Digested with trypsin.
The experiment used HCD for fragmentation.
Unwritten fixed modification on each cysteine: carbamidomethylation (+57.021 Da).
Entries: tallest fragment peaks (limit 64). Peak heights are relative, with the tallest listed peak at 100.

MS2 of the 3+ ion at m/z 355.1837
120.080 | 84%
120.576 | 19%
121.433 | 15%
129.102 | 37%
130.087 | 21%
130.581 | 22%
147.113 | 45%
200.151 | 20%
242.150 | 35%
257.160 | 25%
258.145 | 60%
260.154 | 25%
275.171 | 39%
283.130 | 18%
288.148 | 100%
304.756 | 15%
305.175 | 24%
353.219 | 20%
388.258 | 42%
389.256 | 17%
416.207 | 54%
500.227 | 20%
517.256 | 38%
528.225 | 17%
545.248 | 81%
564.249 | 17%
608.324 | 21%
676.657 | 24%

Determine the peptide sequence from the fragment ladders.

Taking the precursor at m/z 355.1837 with its charge of 3+, we get a neutral mass of 1062.529 Da.

The y series goes from the C-terminus, and its starting value is water plus a proton (19.018):
y1 147.113: +128.095 = K
y2 275.171: +128.058 = Q
y3 388.258: +113.087 = L/I
MH+ exceeds the last y ion by 675.28, corresponding to a gap, left open

b series | from N-terminus | start H+ (1.007):
b2 288.148: +287.141 = a gap, perhaps M + R, or T + W
b3 416.207: +128.059 = Q
b4 545.248: +129.041 = E

Given the precursor mass, the b ion at 545.248 and the y ion at 388.258 break bonds that are 131.04 apart: M

Together the steps give <287.141>QEMLQK, with each open stretch written as its mass. Leu and Ile weigh the same, so both are written L.

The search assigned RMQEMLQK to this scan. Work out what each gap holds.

287.141 Da is RM, whose residues add up to 287.142.
The peptide's calculated mass is 1062.531 Da.

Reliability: almost certain
Peak labels: [(129.102, "y1-H2O+"), (130.087, "y1-NH3+"), (147.113, "y1+"), (242.150, "int(LQ)"), (257.160, "y2-H2O+"), (258.145, "y2-NH3+"), (260.154, "y4++"), (275.171, "y2+"), (288.148, "b2+"), (388.258, "y3+"), (416.207, "b3+"), (517.256, "a4+"), (528.225, "b4-NH3+"), (545.248, "b4+")]